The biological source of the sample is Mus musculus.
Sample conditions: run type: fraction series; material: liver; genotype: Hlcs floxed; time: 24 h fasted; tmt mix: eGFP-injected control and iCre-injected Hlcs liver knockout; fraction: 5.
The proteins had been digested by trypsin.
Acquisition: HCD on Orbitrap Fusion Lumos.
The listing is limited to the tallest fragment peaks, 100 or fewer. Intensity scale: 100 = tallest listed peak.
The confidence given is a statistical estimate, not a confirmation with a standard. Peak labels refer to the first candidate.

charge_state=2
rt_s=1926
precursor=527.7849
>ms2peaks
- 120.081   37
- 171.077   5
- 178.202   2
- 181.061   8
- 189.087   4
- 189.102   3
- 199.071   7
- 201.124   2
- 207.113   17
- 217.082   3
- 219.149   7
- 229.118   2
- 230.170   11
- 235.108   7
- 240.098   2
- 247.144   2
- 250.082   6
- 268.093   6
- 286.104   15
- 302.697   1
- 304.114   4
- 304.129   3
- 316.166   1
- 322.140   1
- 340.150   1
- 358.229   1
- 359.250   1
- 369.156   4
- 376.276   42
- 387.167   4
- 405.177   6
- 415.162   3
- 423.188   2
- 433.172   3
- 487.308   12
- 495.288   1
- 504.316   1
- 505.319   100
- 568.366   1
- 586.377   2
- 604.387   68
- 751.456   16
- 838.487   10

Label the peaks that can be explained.
* 120.081 = F immonium
* 189.087 = a2+
* 199.071 = b2-H2O+
* 201.124 = internal-VE-CO
* 207.113 = internal-SF-CO
* 217.082 = b2+
* 219.149 = internal-FV-CO
* 229.118 = internal-VE
* 230.170 = cleaved tag
* 235.108 = internal-SF
* 247.144 = internal-FV
* 286.104 = b3-H2O+
* 304.114 = b3+
* 304.129 = internal-SSF-H2O
* 322.140 = internal-SSF
* 359.250 = y1-NH3+
* 376.276 = y1+
* 433.172 = b4-H2O+
* 487.308 = y2-H2O+
* 505.319 = y2+
* 586.377 = y3-H2O+
* 604.387 = y3+
* 751.456 = y4+
* 838.487 = y5+

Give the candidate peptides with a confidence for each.
ESSFVEK[TMT6plex]
Chance of being right: 0.99

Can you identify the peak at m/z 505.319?
Ion y2+ is the peak at m/z 505.319: the last 2 residues (EK), charge 1+.

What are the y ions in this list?
y1, y2, y3, y4 and y5.